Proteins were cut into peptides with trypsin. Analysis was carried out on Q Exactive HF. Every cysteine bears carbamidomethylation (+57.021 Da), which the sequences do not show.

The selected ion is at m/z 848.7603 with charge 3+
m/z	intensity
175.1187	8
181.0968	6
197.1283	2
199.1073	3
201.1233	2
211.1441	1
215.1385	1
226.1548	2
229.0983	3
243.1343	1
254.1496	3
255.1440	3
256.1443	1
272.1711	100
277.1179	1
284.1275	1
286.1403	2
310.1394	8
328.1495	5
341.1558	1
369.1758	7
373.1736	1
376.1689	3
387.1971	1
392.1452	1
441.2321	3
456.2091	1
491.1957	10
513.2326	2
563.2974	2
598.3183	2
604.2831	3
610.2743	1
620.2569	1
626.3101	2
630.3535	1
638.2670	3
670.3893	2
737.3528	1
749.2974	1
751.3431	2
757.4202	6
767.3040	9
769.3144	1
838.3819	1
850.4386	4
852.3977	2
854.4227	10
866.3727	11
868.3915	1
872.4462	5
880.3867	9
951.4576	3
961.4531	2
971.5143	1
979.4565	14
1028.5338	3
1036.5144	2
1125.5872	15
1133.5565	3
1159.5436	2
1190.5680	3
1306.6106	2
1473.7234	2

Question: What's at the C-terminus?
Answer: Residue: arginine (R).

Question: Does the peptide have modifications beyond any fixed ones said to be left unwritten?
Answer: None to report.

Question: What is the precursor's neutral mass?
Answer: Take the m/z, subtract 1.00728, multiply what remains by 3, and you get 2543.259 Da.

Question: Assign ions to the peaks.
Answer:
y1: 175.1187
int(PT-H2O): 181.0968
int(VP): 197.1283
int(PT): 199.1073
b2: 211.1441
int(EL-CO): 215.1385
int(PM): 229.0983
int(EL): 243.1343
int(PGV): 254.1496
y2-NH3: 255.1440
y2: 272.1711
int(FE): 277.1179
int(PTE-H2O): 310.1394
int(PTE): 328.1495
int(PGVD): 369.1758
int(DSGI): 373.1736
int(PMF): 376.1689
y3: 387.1971
int(DFE): 392.1452
int(PTEL): 441.2321
int(PGVDS): 456.2091
int(PMFD): 491.1957
int(PGVDSG): 513.2326
y11^2: 563.2974
b5: 604.2831
int(PMFDF): 638.2670
y6: 670.3893
b6: 751.3431
y7: 757.4202
int(PMFDFE): 767.3040
a7: 852.3977
y8: 872.4462
b7: 880.3867
a8: 951.4576
b8-H2O: 961.4531
y9: 971.5143
b8: 979.4565
y10: 1028.5338
y11: 1125.5872
b10-H2O: 1159.5436
b11: 1306.6106

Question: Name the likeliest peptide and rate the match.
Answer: IPMFDFEVPTELPGVDSGILDPR [very high]

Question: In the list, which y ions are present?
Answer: y1, y2, y3, y6, y7, y8, y9, y10 and y11.